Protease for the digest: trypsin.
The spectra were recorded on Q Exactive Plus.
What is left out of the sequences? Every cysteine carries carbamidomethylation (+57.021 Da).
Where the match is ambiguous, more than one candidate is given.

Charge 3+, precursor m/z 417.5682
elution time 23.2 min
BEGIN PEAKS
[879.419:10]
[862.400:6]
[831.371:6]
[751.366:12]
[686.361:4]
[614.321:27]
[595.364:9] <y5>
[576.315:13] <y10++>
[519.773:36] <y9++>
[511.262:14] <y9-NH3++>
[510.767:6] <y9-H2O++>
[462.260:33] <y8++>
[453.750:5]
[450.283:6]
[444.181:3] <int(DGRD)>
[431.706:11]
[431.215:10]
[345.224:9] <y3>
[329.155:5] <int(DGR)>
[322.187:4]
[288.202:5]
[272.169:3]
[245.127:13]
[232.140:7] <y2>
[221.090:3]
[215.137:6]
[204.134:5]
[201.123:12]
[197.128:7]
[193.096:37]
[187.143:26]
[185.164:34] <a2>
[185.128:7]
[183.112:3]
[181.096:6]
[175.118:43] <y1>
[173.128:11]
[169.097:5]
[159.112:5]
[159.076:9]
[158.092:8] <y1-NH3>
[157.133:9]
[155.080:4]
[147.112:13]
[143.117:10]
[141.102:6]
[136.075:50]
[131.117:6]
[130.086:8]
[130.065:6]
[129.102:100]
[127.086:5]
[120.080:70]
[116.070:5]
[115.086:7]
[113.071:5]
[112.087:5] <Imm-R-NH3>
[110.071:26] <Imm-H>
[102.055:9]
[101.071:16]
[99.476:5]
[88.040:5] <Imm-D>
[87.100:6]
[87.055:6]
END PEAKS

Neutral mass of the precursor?
1249.683 Da, i.e. (m/z − 1.00728) × 3.

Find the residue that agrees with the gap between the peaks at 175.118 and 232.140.
A difference of 57.022 is observed; it matches glycine (G), residue mass 57.021.

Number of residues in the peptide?
Its length is 11 residues.

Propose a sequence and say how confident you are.
VIDGRDHLLGR
Assignment confidence: 0.90

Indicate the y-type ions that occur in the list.
y1, y2, y3, y5, y8, y9 and y10.

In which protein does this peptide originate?
Uncharacterized protein (PTTT1_LOCUS27244, A0A8J9X4R9), residues 8 to 18.

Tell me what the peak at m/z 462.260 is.
The identity of the m/z 462.260 peak is y8++: the last 8 residues (GRDHLLGR), charge 2+.

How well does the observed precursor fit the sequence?
Calculated m/z 417.5703 implies an error of -5.1 ppm.